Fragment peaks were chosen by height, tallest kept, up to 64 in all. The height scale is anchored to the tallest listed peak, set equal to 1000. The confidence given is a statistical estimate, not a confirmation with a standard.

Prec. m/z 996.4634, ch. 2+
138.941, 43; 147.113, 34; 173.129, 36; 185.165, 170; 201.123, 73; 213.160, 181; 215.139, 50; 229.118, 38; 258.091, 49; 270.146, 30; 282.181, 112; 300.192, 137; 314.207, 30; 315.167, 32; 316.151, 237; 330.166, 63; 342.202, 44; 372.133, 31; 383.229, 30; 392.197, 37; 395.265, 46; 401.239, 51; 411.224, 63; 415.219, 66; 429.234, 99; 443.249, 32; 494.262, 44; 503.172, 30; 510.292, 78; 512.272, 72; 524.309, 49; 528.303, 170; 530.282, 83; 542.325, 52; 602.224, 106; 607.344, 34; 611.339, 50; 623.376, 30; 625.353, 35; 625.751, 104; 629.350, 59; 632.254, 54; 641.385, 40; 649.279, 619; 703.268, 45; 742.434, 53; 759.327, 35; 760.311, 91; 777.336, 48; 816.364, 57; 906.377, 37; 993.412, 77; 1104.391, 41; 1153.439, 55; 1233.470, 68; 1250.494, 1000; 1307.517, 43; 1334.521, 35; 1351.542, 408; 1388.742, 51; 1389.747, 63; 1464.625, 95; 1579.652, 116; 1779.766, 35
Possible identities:
#1 LVSLDITPC[+57.0215]SEQPC[+57.0215]NMK | 99%
PTMs: carbamidomethylation on C9 and carbamidomethylation on C14
Monoisotopic mass: 1990.9162 Da
Mass error: -2.0 ppm
Bonds covered: 13 of 16
Source protein: NPC intracellular cholesterol transporter 2-like (LOC116305190, A0A6P8IYL3)
Protein positions: 38-54
Measured neutral mass: 1990.912 Da
Residues the ladder does not order: L1-V2, P13-C14, N15-M16
Explained peaks: y(1) (147.113); y(3) (392.197); y(5) (649.279); y(6) (777.336); y(7) (906.377); y(8) (993.412); y(9) (1153.439); y(10) (1250.494); y(10)^2 (625.751); y(11) (1351.542); y(12) (1464.625); y(13) (1579.652); y(15) (1779.766); b(2) (213.160); b(3) (300.192); b(5) (528.303); b(6) (641.385); b(7) (742.434); y(5)-NH3 (632.254); y(6)-NH3 (760.311); y(10)-NH3 (1233.470); y(11)-NH3 (1334.521); b(3)-H2O (282.181); b(4)-H2O (395.265); b(5)-H2O (510.292); b(6)-H2O (623.376); a(2) (185.165); SL-CO internal (173.129); SL internal (201.123); IT internal (215.139); LD internal (229.118); PC[+57.0215] internal (258.091); SLD internal (316.151); DIT internal (330.166); LDI internal (342.202); PC[+57.0215]N internal (372.133); VSLD internal (415.219); SLDI internal (429.234); LDIT internal (443.249); PC[+57.0215]NM internal (503.172); PC[+57.0215]SEQ internal (602.224)

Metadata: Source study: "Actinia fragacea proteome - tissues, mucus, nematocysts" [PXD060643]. The sample was prepared from Actinia fragacea. The sample: extract: SDT buffer protein extract, trypsin digest. Enzyme: trypsin. Acquired on Q Exactive HF with HCD.